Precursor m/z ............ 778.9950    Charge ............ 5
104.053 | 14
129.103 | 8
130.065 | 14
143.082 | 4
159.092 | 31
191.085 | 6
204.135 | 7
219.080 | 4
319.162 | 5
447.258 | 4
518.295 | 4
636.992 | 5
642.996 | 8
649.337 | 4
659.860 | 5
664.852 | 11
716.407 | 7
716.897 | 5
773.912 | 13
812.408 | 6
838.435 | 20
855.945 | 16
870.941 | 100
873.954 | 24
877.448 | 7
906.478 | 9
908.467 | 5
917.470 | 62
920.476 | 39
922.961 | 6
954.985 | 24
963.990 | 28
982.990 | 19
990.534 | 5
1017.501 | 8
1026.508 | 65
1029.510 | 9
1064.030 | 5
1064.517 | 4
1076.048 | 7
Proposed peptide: GSSGSTRPLRTEVPEWVSMSAEDIEAKIVEMAKDGK
Conf.: fairly confident
Modified residues: none; Formula: C165H272N46O58S2; Calculated monoisotopic mass: 3889.9190 Da; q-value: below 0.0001; Organism: Methanococcus maripaludis; Measured neutral mass: 3889.939 Da; Residues whose order the peaks leave open: G1-V13, P14-W16, D23-I24, E25-K27, V29-E30, G35-K36
Assigned peaks: 870.941 = b16++ | 1026.508 = y19++ | 917.470 = y17++ | 920.476 = b17++ | 159.092 = imm W | 963.990 = b18++ | 954.985 = b18-H2O++ | 873.954 = y16++ | 838.435 = y15++ | 982.990 = y18++ | 104.053 = imm M | 773.912 = y14++ | 664.852 = b13++ | 1029.510 = b19++ | 642.996 = b18+++ | 129.103 = y1-H2O | 1017.501 = y19-H2O++ | 877.448 = y8 | 1076.048 = y20++ | 204.135 = y2 | 191.085 = int. SM-CO | 990.534 = y9 | 319.162 = y3 | 1064.030 = b20-H2O++ | 908.467 = y17-H2O++ | 659.860 = y12++ | 219.080 = int. SM | 649.337 = y6 | 518.295 = y5 | 447.258 = y4 | 1064.517 = b20-NH3++

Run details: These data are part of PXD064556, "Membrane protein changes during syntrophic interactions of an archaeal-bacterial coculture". The study's record names Nitratidesulfovibrio vulgaris str. Hildenborough and Methanococcus maripaludis S2. The sample: treatment: monoculture; material: whole cells; medium: CCMA medium, anaerobic, 37 °C; time: stationary phase. Protease used: trypsin. Setup: Orbitrap Exploris 480, HCD.